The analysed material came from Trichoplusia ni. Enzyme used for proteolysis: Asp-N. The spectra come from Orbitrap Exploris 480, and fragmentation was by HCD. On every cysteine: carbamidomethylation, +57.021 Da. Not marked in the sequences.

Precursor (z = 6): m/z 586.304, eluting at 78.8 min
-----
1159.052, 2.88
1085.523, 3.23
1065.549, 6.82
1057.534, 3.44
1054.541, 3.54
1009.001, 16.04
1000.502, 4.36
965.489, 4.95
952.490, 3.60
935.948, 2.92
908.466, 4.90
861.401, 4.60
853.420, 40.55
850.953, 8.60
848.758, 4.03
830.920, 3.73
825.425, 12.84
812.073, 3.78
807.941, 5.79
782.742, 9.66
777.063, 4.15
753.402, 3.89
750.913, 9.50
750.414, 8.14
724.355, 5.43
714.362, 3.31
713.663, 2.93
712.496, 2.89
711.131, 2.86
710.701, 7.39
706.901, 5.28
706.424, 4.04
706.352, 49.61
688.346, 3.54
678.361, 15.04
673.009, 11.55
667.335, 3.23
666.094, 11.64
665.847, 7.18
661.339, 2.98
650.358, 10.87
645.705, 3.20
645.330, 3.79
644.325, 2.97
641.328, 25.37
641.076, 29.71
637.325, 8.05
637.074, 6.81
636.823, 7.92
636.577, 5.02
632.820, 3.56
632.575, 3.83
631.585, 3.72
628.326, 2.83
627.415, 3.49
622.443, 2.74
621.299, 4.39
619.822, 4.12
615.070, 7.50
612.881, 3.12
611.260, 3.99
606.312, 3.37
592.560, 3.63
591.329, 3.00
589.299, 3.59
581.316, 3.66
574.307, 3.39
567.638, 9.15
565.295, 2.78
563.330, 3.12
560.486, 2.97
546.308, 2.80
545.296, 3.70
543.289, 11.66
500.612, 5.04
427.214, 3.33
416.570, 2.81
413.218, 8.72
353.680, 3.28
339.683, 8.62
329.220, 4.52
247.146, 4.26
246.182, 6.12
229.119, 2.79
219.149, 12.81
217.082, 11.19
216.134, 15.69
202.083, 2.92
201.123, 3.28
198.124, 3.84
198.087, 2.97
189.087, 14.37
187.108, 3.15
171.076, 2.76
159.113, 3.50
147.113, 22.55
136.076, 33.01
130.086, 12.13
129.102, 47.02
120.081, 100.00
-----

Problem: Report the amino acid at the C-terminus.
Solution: K, lysine.

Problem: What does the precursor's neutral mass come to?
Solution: 3511.780 Da, found by subtracting 1.00728 from the m/z and multiplying the difference by 6.

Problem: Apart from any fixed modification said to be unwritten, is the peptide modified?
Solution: None to report.

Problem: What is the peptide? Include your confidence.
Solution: DLRGTYFVSESKISNDSNSLKETARGTYFVK
Confidence in the match: very likely, 90%

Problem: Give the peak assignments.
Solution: 120.081 (immonium F), 129.102 (y1-18), 130.086 (y1-17), 136.076 (immonium Y), 147.113 (y1), 159.113 (internal-VS-28), 187.108 (internal-VS), 189.087 (internal-SE-28), 198.124 (internal-SK-18), 201.123 (a2), 202.083 (internal-SN), 216.134 (internal-SK), 217.082 (internal-SE), 219.149 (internal-FV-28), 229.119 (b2), 246.182 (y2), 247.146 (internal-FV), 329.220 (internal-SKI), 353.680 (b6^2), 427.214 (b7^2), 500.612 (y13^3), 543.289 (b5), 567.638 (y15^3), 650.358 (y11^2), 673.009 (y18^3), 678.361 (a6), 688.346 (b6-18), 706.352 (b6), 706.901 (y12^2), 710.701 (y19^3), 750.414 (y13^2), 750.913 (y13^2 iso1), 753.402 (y20^3), 825.425 (y22^3), 850.953 (y15^2), 853.420 (b7), 908.466 (y16^2), 952.490 (b8), 965.489 (y17^2), 1009.001 (y18^2), 1065.549 (y19^2)